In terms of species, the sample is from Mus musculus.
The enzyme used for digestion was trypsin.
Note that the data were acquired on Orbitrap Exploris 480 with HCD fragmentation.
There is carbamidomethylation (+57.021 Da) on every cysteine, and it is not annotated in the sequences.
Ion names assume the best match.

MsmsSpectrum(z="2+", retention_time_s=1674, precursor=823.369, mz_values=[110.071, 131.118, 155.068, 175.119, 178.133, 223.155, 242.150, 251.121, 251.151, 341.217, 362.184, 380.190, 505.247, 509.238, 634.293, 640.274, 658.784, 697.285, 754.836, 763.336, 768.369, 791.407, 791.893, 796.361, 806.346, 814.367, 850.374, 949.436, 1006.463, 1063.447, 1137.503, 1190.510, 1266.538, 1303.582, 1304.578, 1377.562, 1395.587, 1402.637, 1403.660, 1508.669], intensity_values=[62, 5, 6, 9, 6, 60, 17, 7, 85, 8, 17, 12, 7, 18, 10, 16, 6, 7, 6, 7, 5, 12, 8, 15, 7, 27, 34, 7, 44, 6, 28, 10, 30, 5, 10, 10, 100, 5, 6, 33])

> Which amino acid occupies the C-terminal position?
That is arginine (R).

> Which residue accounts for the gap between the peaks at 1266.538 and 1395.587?
They sit 129.049 apart, and that matches glutamate (E) (residue mass 129.043).

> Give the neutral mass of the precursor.
The expression (m/z − 1.00728) × 2 evaluates to 1644.723 Da.

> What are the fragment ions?
175.12 -> y1; 505.25 -> y4; 634.29 -> y5; 763.34 -> y6; 850.37 -> y7; 949.44 -> y8; 1006.46 -> y9; 1137.50 -> y10; 1266.54 -> y11; 1395.59 -> y12; 1508.67 -> y13; 754.84 -> y13++; 251.15 -> b2; 380.19 -> b3; 509.24 -> b4; 640.27 -> b5; 697.29 -> b6; 796.36 -> b7; 1377.56 -> y12-H2O; 362.18 -> b3-H2O; 223.16 -> a2; 768.37 -> a7; 814.37 -> precursor-H2O++; 110.07 -> imm H

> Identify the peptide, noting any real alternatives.
HLEEMGVSEEMQAR
Probability: 0.99

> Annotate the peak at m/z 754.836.
The signal at m/z 754.836 is annotated y13++: the last 13 residues (LEEMGVSEEMQAR), charge 2+.

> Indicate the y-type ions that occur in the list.
y1, y4, y5, y6, y7, y8, y9, y10, y11, y12 and y13.

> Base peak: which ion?
The ion at m/z 1395.587 is y12, corresponding to the last 12 residues (EEMGVSEEMQAR), charge 1+.